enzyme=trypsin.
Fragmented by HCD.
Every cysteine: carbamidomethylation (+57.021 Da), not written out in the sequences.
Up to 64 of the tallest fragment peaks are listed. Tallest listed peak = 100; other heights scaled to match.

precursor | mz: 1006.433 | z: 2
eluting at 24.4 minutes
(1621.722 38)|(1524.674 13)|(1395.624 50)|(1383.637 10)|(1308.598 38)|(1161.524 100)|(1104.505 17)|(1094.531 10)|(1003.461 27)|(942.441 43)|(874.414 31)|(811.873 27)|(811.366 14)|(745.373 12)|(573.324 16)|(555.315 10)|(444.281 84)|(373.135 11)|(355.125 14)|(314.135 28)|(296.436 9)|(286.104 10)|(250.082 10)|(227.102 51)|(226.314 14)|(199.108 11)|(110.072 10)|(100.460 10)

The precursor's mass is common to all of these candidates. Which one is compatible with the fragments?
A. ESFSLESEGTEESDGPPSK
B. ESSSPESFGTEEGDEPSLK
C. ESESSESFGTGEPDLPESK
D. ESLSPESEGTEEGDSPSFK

ESSSPESFGTEEGDEPSLK, candidate B. Ion types: b and y; matched: 0 for A, 12 for B, 1 for C and 0 for D.

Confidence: 0.99
Ions assigned:
* 199.108 = internal-PE-CO
* 227.102 = internal-PE
* 286.104 = b3-H2O
* 314.135 = internal-SPE
* 373.135 = b4-H2O
* 444.281 = y4
* 555.315 = y5-H2O
* 573.324 = y5
* 745.373 = y7
* 811.366 = y15 2+
* 811.873 = y15 2+ 13C
* 874.414 = y8
* 1003.461 = y9
* 1104.505 = y10
* 1161.524 = y11
* 1308.598 = y12
* 1395.624 = y13
* 1524.674 = y14
* 1621.722 = y15